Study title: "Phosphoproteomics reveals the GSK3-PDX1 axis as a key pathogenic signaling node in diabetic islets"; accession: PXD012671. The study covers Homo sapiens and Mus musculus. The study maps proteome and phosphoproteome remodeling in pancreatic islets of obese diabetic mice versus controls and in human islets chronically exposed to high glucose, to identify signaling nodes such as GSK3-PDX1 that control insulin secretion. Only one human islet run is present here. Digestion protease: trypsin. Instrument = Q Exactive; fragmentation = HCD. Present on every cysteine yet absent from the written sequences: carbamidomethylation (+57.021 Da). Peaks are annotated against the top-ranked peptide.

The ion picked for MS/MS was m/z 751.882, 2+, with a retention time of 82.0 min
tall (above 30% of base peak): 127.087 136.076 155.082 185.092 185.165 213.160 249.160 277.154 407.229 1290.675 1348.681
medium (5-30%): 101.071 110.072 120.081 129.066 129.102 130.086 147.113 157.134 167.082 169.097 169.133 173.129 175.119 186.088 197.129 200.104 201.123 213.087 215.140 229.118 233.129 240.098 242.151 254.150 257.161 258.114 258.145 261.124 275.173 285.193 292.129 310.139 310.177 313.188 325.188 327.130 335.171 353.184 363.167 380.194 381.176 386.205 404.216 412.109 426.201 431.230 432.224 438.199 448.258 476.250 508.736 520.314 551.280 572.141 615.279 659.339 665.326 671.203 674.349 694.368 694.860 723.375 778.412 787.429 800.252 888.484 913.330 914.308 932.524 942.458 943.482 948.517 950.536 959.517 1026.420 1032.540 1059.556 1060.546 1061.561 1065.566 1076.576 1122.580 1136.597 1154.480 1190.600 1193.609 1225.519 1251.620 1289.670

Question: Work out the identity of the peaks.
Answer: [(147.113, "y(1)+ +K"), (310.177, "y(2)+ +Y"), (407.229, "y(3)+ +P"), (520.314, "y(4)+ +L"), (950.536, "y(8)+"), (1065.566, "y(9)+ +D"), (1136.597, "y(10)+ +A"), (1251.620, "y(11)+ +D"), (1348.681, "y(12)+ +P"), (723.375, "y(13)++ +P"), (155.082, "b(2)+ +GP"), (438.199, "b(5)+ +PDA"), (129.102, "y(1)-H2O+"), (130.086, "y(1)-NH3+"), (127.087, "a(2)+"), (310.139, "int(PPD)"), (381.176, "int(PPDA)"), (431.230, "int(GPLY)"), (136.076, "imm Y")]

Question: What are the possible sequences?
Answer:
  GPPDADGPLYLPYK (99%)

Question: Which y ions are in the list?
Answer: y1, y2, y3, y4, y8, y9, y10, y11, y12 and y13.